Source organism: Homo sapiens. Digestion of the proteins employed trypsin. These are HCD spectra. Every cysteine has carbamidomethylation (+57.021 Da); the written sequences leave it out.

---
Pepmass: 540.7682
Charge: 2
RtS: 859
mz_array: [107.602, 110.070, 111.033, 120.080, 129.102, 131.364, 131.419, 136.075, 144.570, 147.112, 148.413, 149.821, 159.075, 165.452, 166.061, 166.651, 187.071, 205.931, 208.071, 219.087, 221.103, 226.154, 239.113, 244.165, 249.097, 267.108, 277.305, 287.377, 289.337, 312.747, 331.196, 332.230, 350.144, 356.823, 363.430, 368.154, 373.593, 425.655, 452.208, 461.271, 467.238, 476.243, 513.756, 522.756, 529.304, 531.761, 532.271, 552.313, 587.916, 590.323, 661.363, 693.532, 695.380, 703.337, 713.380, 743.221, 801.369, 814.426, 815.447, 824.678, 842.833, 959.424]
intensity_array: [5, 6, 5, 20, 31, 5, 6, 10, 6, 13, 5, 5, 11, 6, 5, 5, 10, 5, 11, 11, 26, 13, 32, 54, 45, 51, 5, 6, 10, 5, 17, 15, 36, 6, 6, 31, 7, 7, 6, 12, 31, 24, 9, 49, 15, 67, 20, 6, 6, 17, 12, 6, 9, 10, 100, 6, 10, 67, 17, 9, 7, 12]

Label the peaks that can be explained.
147.112 = y1 +K, 244.165 = y2 +P, 331.196 = y3 +S, 713.380 = y7, 814.426 = y8 +T, 476.243 = y9^2 +H, 267.108 = b2 +(+42.01)-SH, 368.154 = b3 +T, 129.102 = y1-H2O, 226.154 = y2-H2O, 467.238 = y9-H2O^2, 249.097 = b2-H2O, 350.144 = b3-H2O, 239.113 = a2, 531.761 = p-H2O^2, 110.070 = imm(H)

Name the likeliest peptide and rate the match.
(+42.01)-SHTPSPTSPK (secure)

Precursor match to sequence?
Theory gives m/z 540.7696; the error is then -2.7 ppm.

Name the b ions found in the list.
b2 and b3.